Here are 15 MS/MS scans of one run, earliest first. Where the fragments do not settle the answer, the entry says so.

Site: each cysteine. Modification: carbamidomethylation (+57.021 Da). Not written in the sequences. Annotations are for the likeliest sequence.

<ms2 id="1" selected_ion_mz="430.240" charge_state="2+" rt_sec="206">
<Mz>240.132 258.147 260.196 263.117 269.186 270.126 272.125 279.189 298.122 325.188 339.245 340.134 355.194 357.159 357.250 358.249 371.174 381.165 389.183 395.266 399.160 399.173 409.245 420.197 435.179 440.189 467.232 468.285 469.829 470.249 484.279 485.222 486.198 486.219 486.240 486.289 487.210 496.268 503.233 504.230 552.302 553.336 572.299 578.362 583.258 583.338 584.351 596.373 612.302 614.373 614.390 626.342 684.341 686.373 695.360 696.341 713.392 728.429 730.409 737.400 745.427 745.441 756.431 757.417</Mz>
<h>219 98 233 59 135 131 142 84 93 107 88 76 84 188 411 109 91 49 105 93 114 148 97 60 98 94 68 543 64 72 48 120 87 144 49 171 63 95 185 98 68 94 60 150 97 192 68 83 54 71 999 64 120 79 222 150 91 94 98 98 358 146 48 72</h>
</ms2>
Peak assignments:
y2 +LK: 260.196
y3 +P: 357.250
y4 +E: 486.289
y5 +K: 614.390
y6 +M: 745.427
b4: 503.233
y4-H2O: 468.285
y5-H2O: 596.373
b3-NH3: 357.159
b4-H2O: 485.222
b4-NH3: 486.198
b5-NH3: 583.258
b6-H2O: 695.360
b6-NH3: 696.341
internal KE-H2O: 240.132
internal KE: 258.147
internal MKE-H2O: 371.174
internal MKE: 389.183
internal MKEP: 486.240
Proposed peptide: NMKEPLK
Confidence: high, 98%
Theoretical neutral mass: 858.4633 Da
Observed mass: 858.465 Da

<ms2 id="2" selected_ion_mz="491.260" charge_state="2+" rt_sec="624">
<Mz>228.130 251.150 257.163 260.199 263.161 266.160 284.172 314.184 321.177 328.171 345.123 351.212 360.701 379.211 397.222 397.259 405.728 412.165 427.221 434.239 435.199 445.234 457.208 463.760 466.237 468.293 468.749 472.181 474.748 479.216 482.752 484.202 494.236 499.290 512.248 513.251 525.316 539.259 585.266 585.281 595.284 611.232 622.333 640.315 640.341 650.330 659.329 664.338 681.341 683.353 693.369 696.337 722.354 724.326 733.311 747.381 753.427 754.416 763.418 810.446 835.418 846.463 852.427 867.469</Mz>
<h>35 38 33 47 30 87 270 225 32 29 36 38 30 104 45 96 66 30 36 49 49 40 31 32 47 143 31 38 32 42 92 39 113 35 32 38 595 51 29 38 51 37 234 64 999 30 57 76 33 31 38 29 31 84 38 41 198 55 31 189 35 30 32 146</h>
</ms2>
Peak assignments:
y2 +HK: 284.172
y3 +I: 397.259
y4 +A: 468.293
y5 +G: 525.316
y5++: 263.161
y6 +D: 640.341
y7 +L: 753.427
y8 +G: 810.446
y8++: 405.728
y9 +G: 867.469
y9++: 434.239
b6: 457.208
b8 +GA: 585.266
b10 +IH: 835.418
y2-H2O: 266.160
y6-H2O: 622.333
prec-NH3++: 482.752
internal IH: 251.150
internal GAIH: 379.211
Proposed peptide: GGGGLDGAIHK
Confidence: high, 99%
Theoretical neutral mass: 980.5039 Da
Observed mass: 980.505 Da

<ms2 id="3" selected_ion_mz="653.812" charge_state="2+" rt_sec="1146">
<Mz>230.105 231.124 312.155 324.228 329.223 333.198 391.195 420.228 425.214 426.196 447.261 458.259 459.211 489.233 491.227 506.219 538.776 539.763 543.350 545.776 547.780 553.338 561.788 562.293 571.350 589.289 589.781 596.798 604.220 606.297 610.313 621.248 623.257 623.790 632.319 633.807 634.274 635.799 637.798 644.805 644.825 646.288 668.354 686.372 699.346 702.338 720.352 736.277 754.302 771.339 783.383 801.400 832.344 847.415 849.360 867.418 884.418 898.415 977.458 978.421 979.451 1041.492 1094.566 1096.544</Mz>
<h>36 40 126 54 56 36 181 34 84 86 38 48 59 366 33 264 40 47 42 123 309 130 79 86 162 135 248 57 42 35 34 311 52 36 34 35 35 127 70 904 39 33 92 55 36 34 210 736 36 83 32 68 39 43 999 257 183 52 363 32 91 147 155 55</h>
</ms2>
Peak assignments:
y3 +SER: 391.195
y4 +D: 506.219
y5 +D: 621.248
y6 +D: 736.277
y7 +L: 849.360
y8 +K: 977.458
y8++: 489.233
y9++ +I: 545.776
y10++ +S: 589.289
b4: 458.259
b5 +L: 571.350
b6 +D: 686.372
b7 +D: 801.400
y5-NH3: 604.220
b3-H2O: 312.155
b5-H2O: 553.338
b7-H2O: 783.383
b8-H2O: 898.415
a5: 543.350
prec-H2O++: 644.805
Proposed peptide: ESIKLDDDSER
Confidence: high, 99%
Theoretical neutral mass: 1305.6048 Da
Observed mass: 1305.609 Da

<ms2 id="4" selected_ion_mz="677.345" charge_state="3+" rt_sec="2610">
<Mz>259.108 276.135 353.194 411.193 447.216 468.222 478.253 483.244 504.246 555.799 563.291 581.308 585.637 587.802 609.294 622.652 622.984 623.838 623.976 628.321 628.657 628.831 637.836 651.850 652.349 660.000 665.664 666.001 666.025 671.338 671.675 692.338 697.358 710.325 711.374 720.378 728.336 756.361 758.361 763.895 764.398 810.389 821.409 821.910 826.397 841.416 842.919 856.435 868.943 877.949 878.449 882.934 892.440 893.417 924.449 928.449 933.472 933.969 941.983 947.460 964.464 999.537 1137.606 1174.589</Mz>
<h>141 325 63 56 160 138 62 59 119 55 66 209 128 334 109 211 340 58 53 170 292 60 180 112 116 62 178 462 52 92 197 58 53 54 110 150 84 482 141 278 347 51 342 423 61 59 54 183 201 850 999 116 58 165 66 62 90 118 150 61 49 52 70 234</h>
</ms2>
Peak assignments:
y4: 478.253
y5 +M: 609.294
y6 +F: 756.361
y7 +H: 893.417
y7++: 447.216
y8 +A: 964.464
y10 +PL: 1174.589
y10++: 587.802
y11++ +K: 651.850
y12++ +H: 720.378
y13++ +S: 763.895
y14++ +D: 821.409
y15++ +L: 877.949
y15+++: 585.637
y16++ +Q: 941.983
y16+++: 628.321
b2 +FQ: 276.135
b4 +LD: 504.246
b6 +SH: 728.336
b7 +K: 856.435
b10 +PLA: 1137.606
b11++ +H: 637.836
b12++ +F: 711.374
b14++ +ME: 841.416
y15-H2O++: 868.943
b2-NH3: 259.108
b6-H2O: 710.325
b11-H2O++: 628.831
b15-H2O++: 882.934
prec-H2O+++: 671.338
prec-NH3+++: 671.675
internal SHK: 353.194
internal DSHK: 468.222
y16+++ 13C: 628.657
y11++ 13C: 652.349
y13++ 13C: 764.398
y14++ 13C: 821.910
y15++ 13C: 878.449
Proposed peptide: FQLDSHKPLAHFMETTK
Confidence: high, 99%
Theoretical neutral mass: 2029.0091 Da
Observed mass: 2029.013 Da

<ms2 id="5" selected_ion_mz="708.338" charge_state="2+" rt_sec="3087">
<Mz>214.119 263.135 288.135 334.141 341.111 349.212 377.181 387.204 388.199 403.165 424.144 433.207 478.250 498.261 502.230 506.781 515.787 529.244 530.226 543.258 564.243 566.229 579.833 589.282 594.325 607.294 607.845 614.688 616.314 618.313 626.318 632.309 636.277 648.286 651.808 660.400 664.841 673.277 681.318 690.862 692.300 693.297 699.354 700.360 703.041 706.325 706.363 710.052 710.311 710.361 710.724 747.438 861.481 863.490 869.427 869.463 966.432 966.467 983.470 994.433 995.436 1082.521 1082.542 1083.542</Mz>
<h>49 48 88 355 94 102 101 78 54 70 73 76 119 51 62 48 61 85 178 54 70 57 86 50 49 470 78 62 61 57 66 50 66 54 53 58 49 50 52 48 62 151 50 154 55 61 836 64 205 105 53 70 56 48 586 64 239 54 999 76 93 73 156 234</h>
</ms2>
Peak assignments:
y3 +TTK: 349.212
y4 +E: 478.250
y5 +E: 607.294
y6 +V: 706.363
y7 +Y: 869.427
y8 +N: 983.470
y9 +V: 1082.542
b3 +EGF: 334.141
b4 +V: 433.207
b6 +NY: 710.311
y5-H2O: 589.282
y8-NH3: 966.432
b5-H2O: 529.244
b5-NH3: 530.226
b6-H2O: 692.300
b6-NH3: 693.297
internal VN: 214.119
internal VNY: 377.181
Proposed peptide: EGFVNYVEETTK
Confidence: high, 99%
Theoretical neutral mass: 1414.6616 Da
Observed mass: 1414.661 Da

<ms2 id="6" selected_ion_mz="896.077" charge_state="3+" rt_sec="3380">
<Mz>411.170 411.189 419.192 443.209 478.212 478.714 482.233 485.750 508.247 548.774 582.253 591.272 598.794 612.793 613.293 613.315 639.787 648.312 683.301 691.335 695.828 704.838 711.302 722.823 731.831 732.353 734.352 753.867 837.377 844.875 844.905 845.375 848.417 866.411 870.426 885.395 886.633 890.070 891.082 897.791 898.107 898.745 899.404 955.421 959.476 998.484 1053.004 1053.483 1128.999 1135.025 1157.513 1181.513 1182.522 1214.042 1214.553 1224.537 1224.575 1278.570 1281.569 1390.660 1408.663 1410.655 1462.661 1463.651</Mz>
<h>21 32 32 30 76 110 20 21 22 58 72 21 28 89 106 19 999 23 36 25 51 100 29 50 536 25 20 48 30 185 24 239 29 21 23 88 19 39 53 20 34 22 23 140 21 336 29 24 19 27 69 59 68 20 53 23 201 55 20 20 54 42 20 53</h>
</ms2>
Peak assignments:
y3 +RDE: 419.192
y4 +Y: 582.253
y5 +E: 711.302
y7 +PF: 955.421
y7++: 478.212
y9 +PE: 1181.513
y10 +P: 1278.570
y10++: 639.787
y11++ +S: 683.301
y12 +P: 1462.661
y12++: 731.831
y14++ +PE: 844.875
b9: 885.395
b9++: 443.209
b10 +L: 998.484
b12 +PE: 1224.575
b12++: 612.793
b14 +PS: 1408.663
b14++: 704.838
b17++ +PPE: 866.411
b20++ +PFE: 1053.004
y12-H2O++: 722.823
b14-H2O: 1390.660
b14-H2O++: 695.828
prec-H2O+++: 890.070
internal PEPS: 411.189
b12++ 13C: 613.293
y14++ 13C: 845.375
y9 13C: 1182.522
Proposed peptide: AGGPTKEEDLPEPSPPEPFEYRDE
Confidence: fairly high, 90%
Theoretical neutral mass: 2685.2082 Da
Observed mass: 2685.209 Da

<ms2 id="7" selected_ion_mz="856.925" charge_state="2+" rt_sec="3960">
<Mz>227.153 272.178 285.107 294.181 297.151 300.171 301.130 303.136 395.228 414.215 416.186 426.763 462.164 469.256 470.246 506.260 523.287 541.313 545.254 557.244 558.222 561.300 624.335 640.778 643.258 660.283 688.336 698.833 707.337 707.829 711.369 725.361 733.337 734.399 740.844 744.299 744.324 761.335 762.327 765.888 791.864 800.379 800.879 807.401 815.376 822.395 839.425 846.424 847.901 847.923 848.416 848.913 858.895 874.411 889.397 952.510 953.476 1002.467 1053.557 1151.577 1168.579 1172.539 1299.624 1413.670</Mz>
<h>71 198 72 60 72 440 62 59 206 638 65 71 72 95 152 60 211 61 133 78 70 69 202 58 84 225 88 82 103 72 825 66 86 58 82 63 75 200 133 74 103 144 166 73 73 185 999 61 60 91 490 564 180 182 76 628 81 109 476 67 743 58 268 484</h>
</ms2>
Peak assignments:
y2 +FK: 294.181
y3 +T: 395.228
y4 +Q: 523.287
y5 +T: 624.335
y6 +S: 711.369
y7 +Q: 839.425
y8 +L: 952.510
y9 +T: 1053.557
y10 +D: 1168.579
y11 +M: 1299.624
y12 +N: 1413.670
y12++: 707.337
y13++ +W: 800.379
b2 +LW: 300.171
b3 +N: 414.215
b4 +M: 545.254
b5 +D: 660.283
b6 +T: 761.335
b7 +L: 874.411
b8 +Q: 1002.467
y4-NH3: 506.260
y7-NH3: 822.395
y13-NH3++: 791.864
b5-NH3: 643.258
b6-NH3: 744.299
b10-H2O: 1172.539
a2: 272.178
a6: 733.337
internal WN: 301.130
internal NMDT: 462.164
y13++ 13C: 800.879
Proposed peptide: LWNMDTLQSTQTFK
Confidence: medium, 65%
Next best: LWNMDTIQSTQTFK [very low, 35%]
Observed mass: 1711.835 Da

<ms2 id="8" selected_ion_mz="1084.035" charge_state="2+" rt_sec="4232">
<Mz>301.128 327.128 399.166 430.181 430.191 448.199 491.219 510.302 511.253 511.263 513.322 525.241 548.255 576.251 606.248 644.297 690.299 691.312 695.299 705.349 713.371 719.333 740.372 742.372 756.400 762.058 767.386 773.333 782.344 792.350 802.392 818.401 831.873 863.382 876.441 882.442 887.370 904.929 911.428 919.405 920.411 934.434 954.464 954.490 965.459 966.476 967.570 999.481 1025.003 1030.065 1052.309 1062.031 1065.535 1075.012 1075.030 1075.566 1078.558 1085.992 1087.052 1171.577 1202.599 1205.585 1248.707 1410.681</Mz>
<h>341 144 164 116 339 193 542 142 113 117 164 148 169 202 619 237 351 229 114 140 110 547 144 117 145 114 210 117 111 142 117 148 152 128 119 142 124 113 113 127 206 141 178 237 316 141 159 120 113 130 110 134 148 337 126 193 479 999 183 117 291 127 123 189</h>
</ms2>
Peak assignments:
y7: 802.392
y8 +Y: 965.459
b2 +HY: 301.128
b3 +F: 448.199
b4 +Q: 576.251
b5 +N: 690.299
b7 +TQ: 919.405
b10 +AIV: 1202.599
b15++: 882.442
b3-H2O: 430.191
b6-H2O: 773.333
prec-H2O++: 1075.030
Proposed peptide: HYFQNTQAIVYVIDANDR
Confidence: fairly high, 90%
Theoretical neutral mass: 2166.0494 Da
Observed mass: 2166.055 Da

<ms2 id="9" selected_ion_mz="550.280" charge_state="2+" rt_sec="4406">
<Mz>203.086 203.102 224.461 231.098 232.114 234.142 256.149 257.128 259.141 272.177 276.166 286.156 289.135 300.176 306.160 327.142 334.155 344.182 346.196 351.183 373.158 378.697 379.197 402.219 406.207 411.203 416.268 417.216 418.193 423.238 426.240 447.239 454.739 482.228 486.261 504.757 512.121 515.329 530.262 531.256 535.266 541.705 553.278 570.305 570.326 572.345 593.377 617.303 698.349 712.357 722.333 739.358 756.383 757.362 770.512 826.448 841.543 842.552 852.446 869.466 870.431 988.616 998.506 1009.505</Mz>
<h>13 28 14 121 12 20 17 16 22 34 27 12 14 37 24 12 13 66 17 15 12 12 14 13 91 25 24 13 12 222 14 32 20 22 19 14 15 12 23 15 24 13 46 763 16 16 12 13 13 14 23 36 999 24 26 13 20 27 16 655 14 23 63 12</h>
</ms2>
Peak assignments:
y2 +TR: 276.166
y3 +F: 423.238
y4 +F: 570.305
y5 +W: 756.383
y5++: 378.697
y6 +L: 869.466
y7 +E: 998.506
b2 +TE: 231.098
b3 +L: 344.182
b4 +W: 530.262
y2-NH3: 259.141
y3-NH3: 406.207
y4-NH3: 553.278
y5-NH3: 739.358
y6-NH3: 852.446
a2: 203.102
internal WF-CO: 306.160
internal WF: 334.155
internal LWF: 447.239
Proposed peptide: TELWFFTR
Confidence: high, 99%
Theoretical neutral mass: 1098.5498 Da
Observed mass: 1098.545 Da

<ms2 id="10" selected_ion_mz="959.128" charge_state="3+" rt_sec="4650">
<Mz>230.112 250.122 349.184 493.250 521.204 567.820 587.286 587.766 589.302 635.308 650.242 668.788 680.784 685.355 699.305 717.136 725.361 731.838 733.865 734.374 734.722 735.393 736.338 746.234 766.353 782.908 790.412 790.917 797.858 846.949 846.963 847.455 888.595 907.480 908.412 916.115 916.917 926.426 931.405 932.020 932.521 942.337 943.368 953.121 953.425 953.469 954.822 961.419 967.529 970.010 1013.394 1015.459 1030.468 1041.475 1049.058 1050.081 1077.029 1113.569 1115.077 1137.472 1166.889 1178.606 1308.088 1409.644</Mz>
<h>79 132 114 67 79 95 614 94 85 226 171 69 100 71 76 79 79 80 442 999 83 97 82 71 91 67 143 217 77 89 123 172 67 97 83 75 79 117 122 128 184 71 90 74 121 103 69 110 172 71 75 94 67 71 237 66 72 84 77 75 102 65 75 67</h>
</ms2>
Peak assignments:
y3 +SSR: 349.184
y10++: 587.286
y12++ +PV: 685.355
y13++ +P: 733.865
y14++ +I: 790.412
y15++ +I: 846.963
y17++ +GL: 932.020
y18++ +A: 967.529
y19++ +Y: 1049.058
y20++ +E: 1113.569
b4: 521.204
b5 +E: 650.242
b7 +EY: 942.337
b8 +A: 1013.394
b12: 1409.644
y13-NH3++: 725.361
a2: 250.122
prec-H2O+++: 953.121
prec-NH3+++: 953.469
y14++ 13C: 790.917
y17++ 13C: 932.521
Proposed peptide: YNENEEYAGLIIPPVPPRPDFDSSR
Confidence: fairly high, 90%
Theoretical neutral mass: 2874.3824 Da
Protein match: Sorting nexin (EDS130_LOCUS11292, A0A814BPC5)
Observed mass: 2874.362 Da

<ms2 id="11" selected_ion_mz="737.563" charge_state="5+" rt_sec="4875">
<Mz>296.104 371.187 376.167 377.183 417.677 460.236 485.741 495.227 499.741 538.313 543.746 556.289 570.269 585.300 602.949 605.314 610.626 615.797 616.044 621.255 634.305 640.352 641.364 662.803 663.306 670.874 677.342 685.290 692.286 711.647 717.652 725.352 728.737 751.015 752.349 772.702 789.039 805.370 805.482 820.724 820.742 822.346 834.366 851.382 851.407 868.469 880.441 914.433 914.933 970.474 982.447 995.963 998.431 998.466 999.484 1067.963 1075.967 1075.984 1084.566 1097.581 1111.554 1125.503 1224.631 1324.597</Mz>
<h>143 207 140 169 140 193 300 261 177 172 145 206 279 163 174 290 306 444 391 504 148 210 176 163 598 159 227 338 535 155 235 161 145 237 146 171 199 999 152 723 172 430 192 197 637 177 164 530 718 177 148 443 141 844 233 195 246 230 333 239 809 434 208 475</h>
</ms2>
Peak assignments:
y4: 570.269
y5 +D: 685.290
y6 +H: 822.346
y10: 1324.597
y10++: 662.803
y14++: 914.433
y15++ +Y: 995.963
y16++ +C: 1075.967
y16+++: 717.652
y17++ +V: 1125.503
y19+++ +PI: 820.724
b8: 851.407
b9 +F: 998.466
b9++: 499.741
b10 +L: 1111.554
b10++: 556.289
b11 +I: 1224.631
b6-H2O: 634.305
b8-NH3: 834.366
a9: 970.474
internal PMF: 376.167
y14++ 13C: 914.933
Proposed peptide: NELTHGAQFLIPIVCYPMFKPYEIHDEHER
Confidence: fairly high, 90%
Theoretical neutral mass: 3682.7701 Da
Protein match: Ubiquinol cytochrome c reductase (B3G4T7)
Observed mass: 3682.779 Da

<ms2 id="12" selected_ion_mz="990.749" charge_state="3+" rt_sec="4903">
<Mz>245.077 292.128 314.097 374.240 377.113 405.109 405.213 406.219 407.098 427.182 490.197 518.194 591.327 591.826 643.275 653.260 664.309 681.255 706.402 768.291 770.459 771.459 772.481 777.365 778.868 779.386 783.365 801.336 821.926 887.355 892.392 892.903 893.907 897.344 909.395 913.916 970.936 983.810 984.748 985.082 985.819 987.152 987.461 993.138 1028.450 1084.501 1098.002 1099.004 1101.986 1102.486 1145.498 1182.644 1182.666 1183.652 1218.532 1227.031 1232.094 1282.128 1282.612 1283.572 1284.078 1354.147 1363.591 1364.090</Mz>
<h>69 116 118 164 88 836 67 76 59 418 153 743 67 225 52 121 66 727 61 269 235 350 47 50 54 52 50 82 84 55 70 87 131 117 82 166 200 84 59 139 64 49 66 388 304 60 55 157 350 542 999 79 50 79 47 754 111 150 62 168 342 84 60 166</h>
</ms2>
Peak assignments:
y6: 801.336
y15++: 913.916
y16++ +N: 970.936
y17++ +D: 1028.450
y18++ +F: 1101.986
y19++ +S: 1145.498
y20++ +Y: 1227.031
y21++ +L: 1283.572
y22++ +C: 1363.591
y22+++: 909.395
b2 +DE: 245.077
b3 +C: 405.109
b4 +L: 518.194
b5 +Y: 681.255
b6 +S: 768.291
b7-H2O: 897.344
a3: 377.113
a4: 490.197
a5: 653.260
prec-H2O+++: 984.748
prec-NH3+++: 985.082
y18++ 13C: 1102.486
y21++ 13C: 1284.078
y22++ 13C: 1364.090
Proposed peptide: DECLYSFDNPESEHGLYICMSTFR
Confidence: fairly high, 90%
Theoretical neutral mass: 2969.2306 Da
Observed mass: 2969.225 Da

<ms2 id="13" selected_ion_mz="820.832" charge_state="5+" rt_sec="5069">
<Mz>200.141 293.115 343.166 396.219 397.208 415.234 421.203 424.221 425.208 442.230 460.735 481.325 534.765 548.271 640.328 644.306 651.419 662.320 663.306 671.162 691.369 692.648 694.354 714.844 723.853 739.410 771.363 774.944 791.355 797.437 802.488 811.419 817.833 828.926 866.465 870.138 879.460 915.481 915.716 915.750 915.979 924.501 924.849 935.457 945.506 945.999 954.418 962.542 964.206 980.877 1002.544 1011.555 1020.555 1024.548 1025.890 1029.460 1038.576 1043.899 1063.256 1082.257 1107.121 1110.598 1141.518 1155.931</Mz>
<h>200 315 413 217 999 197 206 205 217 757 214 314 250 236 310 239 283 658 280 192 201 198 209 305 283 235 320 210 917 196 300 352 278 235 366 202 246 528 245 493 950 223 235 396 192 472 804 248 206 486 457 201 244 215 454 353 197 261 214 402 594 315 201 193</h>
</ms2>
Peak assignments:
y5: 548.271
y6 +N: 662.320
y7 +E: 791.355
y8 +Y: 954.418
y18++: 945.506
y21++ +PIL: 1107.121
y28+++: 980.877
y29+++ +M: 1024.548
y32+++ +SGN: 1110.598
b3 +QVD: 343.166
b4 +V: 442.230
b6 +PT: 640.328
b7 +M: 771.363
b10 +SGN: 1029.460
b25+++: 870.138
y6-H2O: 644.306
b4-H2O: 424.221
b4-NH3: 425.208
b18-H2O++: 935.457
a2: 200.141
Proposed peptide: QVDVPTMSGNMGILAHHVPILGVLKPGVVSVYENEGNTK
Confidence: fairly high, 90%
Theoretical neutral mass: 4099.1235 Da
Protein match: Uncharacterized protein (XAT740_LOCUS27534, A0A815BV88)
Observed mass: 4099.124 Da

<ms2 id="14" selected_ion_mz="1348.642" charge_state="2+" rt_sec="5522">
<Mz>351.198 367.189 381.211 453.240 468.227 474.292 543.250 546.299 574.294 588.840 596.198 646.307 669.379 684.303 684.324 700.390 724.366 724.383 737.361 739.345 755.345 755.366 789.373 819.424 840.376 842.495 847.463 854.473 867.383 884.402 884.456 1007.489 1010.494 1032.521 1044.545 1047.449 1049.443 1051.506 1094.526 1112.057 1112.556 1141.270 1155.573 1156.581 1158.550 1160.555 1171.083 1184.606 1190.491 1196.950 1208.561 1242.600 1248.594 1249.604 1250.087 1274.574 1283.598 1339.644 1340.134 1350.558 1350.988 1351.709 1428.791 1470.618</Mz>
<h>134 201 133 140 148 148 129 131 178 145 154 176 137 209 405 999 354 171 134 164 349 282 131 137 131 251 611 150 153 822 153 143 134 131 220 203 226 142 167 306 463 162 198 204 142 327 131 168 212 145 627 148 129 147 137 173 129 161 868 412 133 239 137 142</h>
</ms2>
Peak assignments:
y4: 474.292
y6 +PE: 700.390
y7 +F: 847.463
y8 +C: 1007.489
y9 +S: 1094.526
y10 +N: 1208.561
y19++: 1112.057
y20++ +S: 1155.573
y22++ +EG: 1248.594
b7: 684.324
b8 +A: 755.366
b9 +E: 884.402
b10 +Y: 1047.449
b11 +I: 1160.555
b12 +N: 1274.574
b8-H2O: 737.361
prec-H2O++: 1339.644
prec-NH3++: 1340.134
y19++ 13C: 1112.556
Proposed peptide: AEEGSPLAEYINTINSCFPEEVVK
Confidence: high, 99%
Theoretical neutral mass: 2695.2687 Da
Observed mass: 2695.269 Da

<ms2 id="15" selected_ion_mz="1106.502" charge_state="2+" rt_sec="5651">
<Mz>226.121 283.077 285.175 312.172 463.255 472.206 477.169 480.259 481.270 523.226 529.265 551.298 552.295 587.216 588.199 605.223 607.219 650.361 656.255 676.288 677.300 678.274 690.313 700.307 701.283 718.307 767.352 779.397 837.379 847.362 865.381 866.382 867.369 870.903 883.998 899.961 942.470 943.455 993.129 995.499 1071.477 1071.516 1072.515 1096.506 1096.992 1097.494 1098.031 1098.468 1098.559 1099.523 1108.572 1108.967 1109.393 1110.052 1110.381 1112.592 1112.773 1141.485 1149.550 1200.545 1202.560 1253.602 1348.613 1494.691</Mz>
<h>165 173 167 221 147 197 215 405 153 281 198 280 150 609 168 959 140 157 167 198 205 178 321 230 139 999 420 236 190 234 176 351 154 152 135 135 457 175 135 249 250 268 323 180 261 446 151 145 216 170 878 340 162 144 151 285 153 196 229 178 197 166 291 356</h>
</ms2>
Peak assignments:
y4: 480.259
y5 +A: 551.298
y6 +V: 650.361
y7 +E: 779.397
y8 +Y: 942.470
y9 +E: 1071.516
y10 +E: 1200.545
y12 +FF: 1494.691
b4: 477.169
b5 +Q: 605.223
b6 +I: 718.307
b7 +F: 865.381
b9 +FE: 1141.485
b5-H2O: 587.216
b5-NH3: 588.199
b6-H2O: 700.307
b6-NH3: 701.283
b7-H2O: 847.362
a6: 690.313
a7: 837.379
prec-H2O++: 1097.494
y9 13C: 1072.515
Proposed peptide: ETMDQIFFEEYEVASFAR
Confidence: high, 99%
Theoretical neutral mass: 2210.9830 Da
Observed mass: 2210.989 Da

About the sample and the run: Sample species: Adineta vaga. Conditions of this sample: material: whole animal soluble protein extract. The digest was prepared with trypsin. The mass spectrometer was timsTOF Pro.